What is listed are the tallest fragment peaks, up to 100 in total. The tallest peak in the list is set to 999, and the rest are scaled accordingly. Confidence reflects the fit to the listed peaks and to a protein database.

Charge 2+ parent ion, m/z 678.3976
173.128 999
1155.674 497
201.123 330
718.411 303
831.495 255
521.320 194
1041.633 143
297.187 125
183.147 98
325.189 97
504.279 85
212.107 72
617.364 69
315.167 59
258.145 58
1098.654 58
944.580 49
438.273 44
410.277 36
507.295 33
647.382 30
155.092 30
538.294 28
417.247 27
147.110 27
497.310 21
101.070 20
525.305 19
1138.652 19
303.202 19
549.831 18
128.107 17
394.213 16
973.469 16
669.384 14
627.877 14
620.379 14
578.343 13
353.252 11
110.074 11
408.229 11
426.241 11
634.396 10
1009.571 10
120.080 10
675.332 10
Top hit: TVGGPIITLSNGVK - 99%
Modifications: none
Elemental formula: C60H106N16O19
Monoisotopic mass: 1354.7820 Da
Precursor error: -1.0 ppm
Matched intensity: 84%
Backbone bonds with an ion: 11 of 13
Taxon: Heligmosomoides polygyrus
Measured neutral mass: 1354.781 Da
Ion assignments: [(173.13, "a_2"), (201.12, "b_2"), (258.15, "b_3"), (303.20, "y_3"), (315.17, "b_4"), (325.19, "GGPI internal"), (394.21, "b_5-18"), (417.25, "y_4"), (497.31, "a_6"), (504.28, "y_5"), (507.30, "b_6-18"), (521.32, "y_10^2"), (525.31, "b_6"), (549.83, "y_11^2"), (578.34, "y_12^2"), (617.36, "y_6"), (620.38, "b_7-18"), (627.88, "y_13^2"), (718.41, "y_7"), (831.50, "y_8"), (944.58, "y_9"), (1041.63, "y_10"), (1098.65, "y_11"), (1138.65, "y_12-17"), (1155.67, "y_12")]

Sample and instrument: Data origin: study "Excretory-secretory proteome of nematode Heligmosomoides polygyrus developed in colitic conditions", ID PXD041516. The sample was obtained from Heligmosomoides polygyrus bakeri. Experimental condition: material: excretory-secretory products; time: L4 stage (6 days post infection). Proteins were proteolysed with trypsin. Acquired on LTQ Orbitrap Elite.